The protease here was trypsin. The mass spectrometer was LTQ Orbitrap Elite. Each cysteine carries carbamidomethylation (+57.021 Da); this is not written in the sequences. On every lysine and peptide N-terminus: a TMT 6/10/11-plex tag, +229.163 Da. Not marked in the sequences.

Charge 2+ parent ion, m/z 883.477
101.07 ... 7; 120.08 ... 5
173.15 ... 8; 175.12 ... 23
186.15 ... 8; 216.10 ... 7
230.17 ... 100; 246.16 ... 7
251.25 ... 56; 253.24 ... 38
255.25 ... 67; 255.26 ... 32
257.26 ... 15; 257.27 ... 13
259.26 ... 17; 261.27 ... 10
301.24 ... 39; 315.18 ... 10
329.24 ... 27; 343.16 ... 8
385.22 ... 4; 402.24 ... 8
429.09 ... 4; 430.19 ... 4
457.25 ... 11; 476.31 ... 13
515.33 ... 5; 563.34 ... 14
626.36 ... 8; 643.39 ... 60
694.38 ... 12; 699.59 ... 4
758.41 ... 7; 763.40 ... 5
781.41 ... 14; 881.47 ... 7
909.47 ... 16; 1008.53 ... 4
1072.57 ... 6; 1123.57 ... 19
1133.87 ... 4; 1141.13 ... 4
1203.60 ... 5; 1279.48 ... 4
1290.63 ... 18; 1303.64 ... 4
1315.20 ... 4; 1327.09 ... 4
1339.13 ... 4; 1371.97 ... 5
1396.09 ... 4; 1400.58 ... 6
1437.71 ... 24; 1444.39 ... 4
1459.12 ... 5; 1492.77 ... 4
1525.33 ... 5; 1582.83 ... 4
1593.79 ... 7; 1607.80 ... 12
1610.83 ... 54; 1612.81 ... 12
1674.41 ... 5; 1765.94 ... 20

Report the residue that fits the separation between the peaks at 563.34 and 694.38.
Measured gap 131.04 versus residue mass 131.04: a match to methionine (M).

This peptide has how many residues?
14 amino acid residues.

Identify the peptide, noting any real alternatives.
VFSMSQVDQLGVAR
Estimated probability: 99%
Other candidates: n/a

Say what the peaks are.
cleaved tag (230.17) | y6 (643.39) | a1 (301.24) | b1 (329.24) | y13 (1437.71) | y1 (175.12) | precursor (1765.94) | b8 (1123.57) | y12 (1290.63) | b6 (909.47) | b5 (781.41) | b3 (563.34) | b2 (476.31) | b4 (694.38) | y4 (402.24) | y6-17 (626.36) | int QVD (343.16) | imm Q (101.07) | a6 (881.47) | y2 (246.16) | y7 (758.41) | y10 (1072.57) | y5 (515.33) | y11 (1203.60) | b5-18 (763.40) | imm F (120.08) | y4-17 (385.22) | int SQVD (430.19) | b7 (1008.53)

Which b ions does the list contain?
b1, b2, b3, b4, b5, b6, b7 and b8.